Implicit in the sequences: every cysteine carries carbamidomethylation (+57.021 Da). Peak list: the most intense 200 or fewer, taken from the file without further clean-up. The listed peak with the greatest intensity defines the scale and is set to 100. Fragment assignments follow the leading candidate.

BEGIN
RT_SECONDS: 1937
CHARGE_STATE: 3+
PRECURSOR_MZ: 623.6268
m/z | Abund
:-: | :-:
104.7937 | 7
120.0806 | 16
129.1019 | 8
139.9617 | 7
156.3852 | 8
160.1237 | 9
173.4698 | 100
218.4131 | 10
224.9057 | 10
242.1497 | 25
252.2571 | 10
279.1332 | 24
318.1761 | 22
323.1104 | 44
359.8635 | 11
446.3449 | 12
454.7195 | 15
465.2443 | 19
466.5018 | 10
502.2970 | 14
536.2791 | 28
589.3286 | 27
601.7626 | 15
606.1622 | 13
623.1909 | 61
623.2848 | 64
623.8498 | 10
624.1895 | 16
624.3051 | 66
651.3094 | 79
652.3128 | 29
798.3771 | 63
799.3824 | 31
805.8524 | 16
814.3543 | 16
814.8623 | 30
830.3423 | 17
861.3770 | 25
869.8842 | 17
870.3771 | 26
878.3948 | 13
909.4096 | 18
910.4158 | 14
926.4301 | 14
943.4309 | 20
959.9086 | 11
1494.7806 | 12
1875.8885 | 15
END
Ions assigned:
318.18	y3
465.24	y4
536.28	y5
651.31	y6
798.38	y7
926.43	y8
814.35	y14(2+)
878.39	y15(2+)
242.15	b2
943.43	b8
129.10	y1-H2O
909.41	y8-NH3
454.72	y8-H2O(2+)
805.85	y14-NH3(2+)
869.88	y15-NH3(2+)
120.08	F immonium
652.31	y6+i
799.38	y7+i
814.86	y14(2+)+i
910.42	y8-NH3+i
Rank 1: IQEKEEADQFDAFGNK
Conf.: 99%
Alternative assignments: nothing close
From protein: Elongation factor 3 (tef3, B6K119) | Protein's organism: Schizosaccharomyces japonicus | Measured neutral mass: 1867.859 Da | Residues whose order the peaks leave open: E3-D8, G14-K16

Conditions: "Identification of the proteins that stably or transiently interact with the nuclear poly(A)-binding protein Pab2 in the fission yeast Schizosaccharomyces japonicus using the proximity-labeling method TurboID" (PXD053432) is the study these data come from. The sample comes from Schizosaccharomyces japonicus. Experimental condition: material: vegetative cells; genotype: Pab2-TurboID fusion; treatment: bait: Pab2-TurboID proximity labeling; extract: streptavidin enrichment of biotinylated proteins. The protein sample was treated with trypsin for digestion. How were the spectra acquired? On Orbitrap Fusion, using HCD.